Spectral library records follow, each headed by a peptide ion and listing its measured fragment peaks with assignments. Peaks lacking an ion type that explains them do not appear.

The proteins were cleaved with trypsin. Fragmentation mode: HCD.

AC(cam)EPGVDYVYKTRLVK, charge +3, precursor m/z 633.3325
155.0813 10 internal-PG
204.0796 14 a2
232.0746 37 b2
251.1039 2 internal-DY-CO
254.1510 4 internal-PGV
262.0865 4 internal-C(cam)E-CO
272.1243 4 internal-GVD
279.0983 2 internal-DY
290.0815 4 internal-C(cam)E
361.1166 16 b3
369.1769 9 internal-PGVD
513.2971 5 y13^3
532.2423 5 internal-PGVDY
585.3599 3 y9^2
609.6555 6 y15^3
616.4145 7 y5
627.3322 4 parent-H2O^3
720.9120 9 y12^2
744.5105 6 y6
760.4344 4 y13-H2O^2
760.9268 3 y13-NH3^2
769.4387 100 y13^2
824.9537 15 y14-H2O^2
833.9600 45 y14^2
907.5705 15 y7
1006.6371 7 y8
1284.7281 6 y10
1440.8199 2 y12
Probability: 0.99